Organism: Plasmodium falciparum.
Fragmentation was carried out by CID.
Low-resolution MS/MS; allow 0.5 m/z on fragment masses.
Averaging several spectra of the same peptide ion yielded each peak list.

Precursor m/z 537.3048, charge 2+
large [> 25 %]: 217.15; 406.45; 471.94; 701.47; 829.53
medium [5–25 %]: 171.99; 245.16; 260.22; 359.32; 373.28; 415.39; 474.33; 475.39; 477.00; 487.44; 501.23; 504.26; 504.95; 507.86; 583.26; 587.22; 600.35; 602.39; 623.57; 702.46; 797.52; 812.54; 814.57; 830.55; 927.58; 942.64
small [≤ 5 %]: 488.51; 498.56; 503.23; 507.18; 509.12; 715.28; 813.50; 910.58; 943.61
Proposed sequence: MLQNLDVIK [99%]
Monoisotopic mass: 1072.5951 Da; Matched intensity: 81%; Order not fixed by the main ion series: N4-L5
What each peak is: 829.53: y7 | 701.47: y6 | 217.15: a2 | 471.94: y8²⁺ | 406.45: y7-H2O²⁺ | 830.55: y7 isotope | 812.54: y7-NH3 | 415.39: y7²⁺ | 474.33: y4 | 245.16: b2 | 702.46: y6 isotope | 942.64: y8 | 359.32: y3 | 927.58: b8 | 373.28: b3 | 600.35: b5 | 260.22: y2 | 475.39: y4 isotope | 797.52: b7-NH3 | 583.26: b5-NH3 | 814.57: b7 | 910.58: b8-NH3 | 715.28: b6 | 943.61: y8 isotope | 813.50: y7-NH3 isotope